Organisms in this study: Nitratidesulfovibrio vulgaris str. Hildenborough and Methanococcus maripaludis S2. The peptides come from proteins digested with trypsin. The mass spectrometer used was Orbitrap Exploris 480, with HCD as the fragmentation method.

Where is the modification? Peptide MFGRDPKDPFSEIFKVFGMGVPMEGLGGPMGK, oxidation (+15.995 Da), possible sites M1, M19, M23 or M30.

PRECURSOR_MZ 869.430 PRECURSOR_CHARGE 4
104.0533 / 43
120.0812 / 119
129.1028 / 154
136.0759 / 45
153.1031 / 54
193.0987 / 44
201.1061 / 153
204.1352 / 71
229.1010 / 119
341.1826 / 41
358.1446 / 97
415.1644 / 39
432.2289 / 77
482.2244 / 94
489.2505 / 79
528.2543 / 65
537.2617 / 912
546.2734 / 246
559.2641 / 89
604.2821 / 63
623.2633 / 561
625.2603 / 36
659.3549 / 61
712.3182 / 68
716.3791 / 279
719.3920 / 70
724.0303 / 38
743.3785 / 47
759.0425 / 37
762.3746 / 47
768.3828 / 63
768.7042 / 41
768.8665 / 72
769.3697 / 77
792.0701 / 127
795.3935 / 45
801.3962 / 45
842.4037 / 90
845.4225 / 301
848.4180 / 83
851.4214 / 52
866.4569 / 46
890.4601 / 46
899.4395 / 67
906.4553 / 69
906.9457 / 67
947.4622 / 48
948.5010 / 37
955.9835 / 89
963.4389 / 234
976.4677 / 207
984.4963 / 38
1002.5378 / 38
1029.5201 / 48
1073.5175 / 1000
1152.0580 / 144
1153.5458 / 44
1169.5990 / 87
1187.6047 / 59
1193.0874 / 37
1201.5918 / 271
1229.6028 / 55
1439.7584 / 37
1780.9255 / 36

A fit to b8++ at 482.2244, b5 at 623.2633 and b8 at 963.4389 is obtained with M1 and not with M19. Putting the modification on M1 matches y11++ at 537.2617, b5 at 623.2633 and y11 at 1073.5175; putting it on M23 does not. The evidence from y11++ at 537.2617, b5 at 623.2633 and y11 at 1073.5175 fits M1 and not M30. Site = M1; peptide = M(+15.99)FGRDPKDPFSEIFKVFGMGVPMEGLGGPMGK.

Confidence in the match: 0.99
Matched peaks: {"imm. M": 104.0533, "imm. F": 120.0812, "y1-H2O": 129.1028, "internal PM-CO": 201.1061, "y2": 204.1352, "internal PM": 229.1010, "internal DPK": 341.1826, "internal PME": 358.1446, "internal PMEG": 415.1644, "y4": 432.2289, "b8++": 482.2244, "y5": 489.2505, "y11-H2O++": 528.2543, "y11++": 537.2617, "y6": 546.2734, "b5-CH4SO": 559.2641, "b10++": 604.2821, "b5": 623.2633, "y7": 659.3549, "b12++": 712.3182, "y8": 716.3791, "b20+++": 768.3828, "b13++": 768.8665, "b13++ 13C": 769.3697, "b21+++": 801.3962, "b14++": 842.4037, "y9": 845.4225, "b7": 848.4180, "b8-CH4SO": 899.4395, "b15++": 906.4553, "b16-NH3++": 947.4622, "b16++": 955.9835, "b8": 963.4389, "y10": 976.4677, "b17++": 1029.5201, "y11": 1073.5175, "b20++": 1152.0580, "b21-NH3++": 1193.0874, "b21++": 1201.5918, "y13": 1229.6028}